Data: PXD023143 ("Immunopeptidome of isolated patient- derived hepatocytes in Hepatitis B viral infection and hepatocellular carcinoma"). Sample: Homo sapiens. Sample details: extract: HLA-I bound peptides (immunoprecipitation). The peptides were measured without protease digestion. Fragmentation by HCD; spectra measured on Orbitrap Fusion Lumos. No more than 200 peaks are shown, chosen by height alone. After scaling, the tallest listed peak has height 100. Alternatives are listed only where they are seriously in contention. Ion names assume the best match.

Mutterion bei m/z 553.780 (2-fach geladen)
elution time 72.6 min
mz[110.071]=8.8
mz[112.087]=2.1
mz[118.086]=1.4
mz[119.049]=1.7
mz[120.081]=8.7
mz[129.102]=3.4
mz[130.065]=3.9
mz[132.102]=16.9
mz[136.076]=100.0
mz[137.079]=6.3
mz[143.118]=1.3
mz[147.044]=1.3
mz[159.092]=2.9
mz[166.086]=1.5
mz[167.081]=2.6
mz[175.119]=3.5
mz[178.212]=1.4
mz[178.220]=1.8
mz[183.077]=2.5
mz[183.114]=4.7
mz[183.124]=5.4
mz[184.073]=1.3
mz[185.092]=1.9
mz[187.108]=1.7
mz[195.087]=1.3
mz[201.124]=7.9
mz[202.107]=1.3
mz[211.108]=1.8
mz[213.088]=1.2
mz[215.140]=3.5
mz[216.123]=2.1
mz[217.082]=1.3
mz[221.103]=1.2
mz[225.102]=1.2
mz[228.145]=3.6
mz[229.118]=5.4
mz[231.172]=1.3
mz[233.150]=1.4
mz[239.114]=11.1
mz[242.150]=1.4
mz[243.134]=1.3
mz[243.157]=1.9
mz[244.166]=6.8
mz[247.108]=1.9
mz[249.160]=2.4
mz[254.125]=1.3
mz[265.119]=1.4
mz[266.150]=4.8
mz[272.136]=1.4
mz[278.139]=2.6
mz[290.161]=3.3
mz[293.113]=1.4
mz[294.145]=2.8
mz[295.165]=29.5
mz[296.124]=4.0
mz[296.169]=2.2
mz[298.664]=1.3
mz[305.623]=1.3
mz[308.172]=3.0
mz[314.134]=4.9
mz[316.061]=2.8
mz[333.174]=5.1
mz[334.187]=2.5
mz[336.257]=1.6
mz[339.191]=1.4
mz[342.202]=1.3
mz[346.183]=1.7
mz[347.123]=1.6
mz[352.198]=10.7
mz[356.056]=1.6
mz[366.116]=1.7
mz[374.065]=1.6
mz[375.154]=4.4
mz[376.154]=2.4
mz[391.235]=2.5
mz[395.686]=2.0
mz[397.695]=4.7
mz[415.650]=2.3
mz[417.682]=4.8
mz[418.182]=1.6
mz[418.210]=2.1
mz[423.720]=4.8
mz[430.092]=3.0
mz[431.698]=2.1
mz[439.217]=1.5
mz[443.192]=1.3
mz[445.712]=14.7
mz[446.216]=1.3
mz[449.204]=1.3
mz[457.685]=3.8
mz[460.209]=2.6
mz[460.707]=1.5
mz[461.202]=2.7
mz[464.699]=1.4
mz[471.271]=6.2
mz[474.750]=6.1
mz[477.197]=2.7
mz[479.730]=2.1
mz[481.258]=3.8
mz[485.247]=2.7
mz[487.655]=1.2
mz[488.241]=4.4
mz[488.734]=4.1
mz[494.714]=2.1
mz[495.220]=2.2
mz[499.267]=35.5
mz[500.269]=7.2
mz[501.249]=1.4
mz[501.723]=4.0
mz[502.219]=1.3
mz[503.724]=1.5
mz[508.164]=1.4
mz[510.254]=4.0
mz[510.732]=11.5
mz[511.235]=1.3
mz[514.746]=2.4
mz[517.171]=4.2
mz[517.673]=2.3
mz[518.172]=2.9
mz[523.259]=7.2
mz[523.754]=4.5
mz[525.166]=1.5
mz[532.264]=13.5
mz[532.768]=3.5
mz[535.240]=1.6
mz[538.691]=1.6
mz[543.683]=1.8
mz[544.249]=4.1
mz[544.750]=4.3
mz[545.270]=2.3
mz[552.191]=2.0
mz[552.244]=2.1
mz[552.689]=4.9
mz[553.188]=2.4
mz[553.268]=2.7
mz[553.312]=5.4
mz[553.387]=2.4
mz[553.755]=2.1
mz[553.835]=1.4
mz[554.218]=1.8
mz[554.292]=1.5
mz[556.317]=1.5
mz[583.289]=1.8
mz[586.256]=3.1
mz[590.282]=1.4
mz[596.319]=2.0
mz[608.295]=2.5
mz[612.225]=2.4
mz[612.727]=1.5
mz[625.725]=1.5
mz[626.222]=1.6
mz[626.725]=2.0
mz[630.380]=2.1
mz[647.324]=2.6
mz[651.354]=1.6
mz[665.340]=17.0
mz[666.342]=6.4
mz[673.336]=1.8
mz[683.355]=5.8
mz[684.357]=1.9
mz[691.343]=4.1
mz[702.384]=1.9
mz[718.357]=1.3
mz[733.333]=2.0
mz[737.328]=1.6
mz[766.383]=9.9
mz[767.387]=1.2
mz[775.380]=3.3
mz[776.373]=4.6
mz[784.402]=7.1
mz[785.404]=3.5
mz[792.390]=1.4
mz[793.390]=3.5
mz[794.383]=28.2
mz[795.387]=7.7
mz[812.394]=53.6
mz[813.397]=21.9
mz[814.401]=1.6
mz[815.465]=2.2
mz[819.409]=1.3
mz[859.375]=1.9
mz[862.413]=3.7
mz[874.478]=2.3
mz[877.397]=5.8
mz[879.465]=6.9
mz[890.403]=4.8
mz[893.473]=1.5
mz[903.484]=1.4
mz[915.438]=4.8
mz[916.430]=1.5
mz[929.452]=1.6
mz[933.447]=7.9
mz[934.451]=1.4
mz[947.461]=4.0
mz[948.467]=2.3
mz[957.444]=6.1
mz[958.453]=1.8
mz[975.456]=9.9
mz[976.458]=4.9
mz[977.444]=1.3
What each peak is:
m/z 136.08: Y immonium
m/z 812.39: b(7)
m/z 499.27: b(4)
m/z 295.17: y(2)
m/z 794.38: b(7)-H2O
m/z 813.40: b(7) 13C
m/z 665.34: b(6)-H2O
m/z 132.10: y(1)
m/z 239.11: b(2)
m/z 352.20: b(3)
m/z 975.46: b(8)
m/z 110.07: H immonium
m/z 120.08: F immonium
m/z 795.39: b(7)-H2O 13C
m/z 500.27: b(4) 13C
m/z 784.40: a(7)
m/z 666.34: b(6)-H2O 13C
m/z 137.08: Y immonium 13C
m/z 471.27: a(4)
m/z 957.44: b(8)-H2O
m/z 683.36: b(6)
m/z 333.17: b(6)-H2O++
m/z 314.13: int(PSE)
m/z 976.46: b(8) 13C
m/z 397.70: b(7)-H2O++
m/z 947.46: a(8)
m/z 296.12: int(PSE-H2O)
m/z 481.26: b(4)-H2O
m/z 215.14: int(TI)
m/z 785.40: a(7) 13C
m/z 477.20: int(PSEY)
m/z 461.20: int(FPSE)
m/z 167.08: int(PS-H2O)
m/z 608.30: y(5)
m/z 334.19: b(3)-H2O
m/z 948.47: a(8) 13C
m/z 545.27: precursor-NH3++
m/z 296.17: y(2) 13C
m/z 596.32: b(5)
m/z 185.09: int(PS)
m/z 684.36: b(6) 13C
m/z 958.45: b(8)-H2O 13C
m/z 814.40: b(7) 13C2
m/z 265.12: int(EY-CO)
m/z 590.28: y(5)-H2O
m/z 293.11: int(EY)
m/z 298.66: b(5)++
m/z 217.08: int(SE)
m/z 221.10: b(2)-H2O
Best hit: HTIFPSEYL - 99%
Chemical formula: C53H75N11O15
Theoretical neutral mass: 1105.5444 Da
From protein: Nck-associated protein 1-like (NCKAP1L, P55160)
Position in protein: 701-709
Protein's organism: Homo sapiens
Observed mass: 1105.545 Da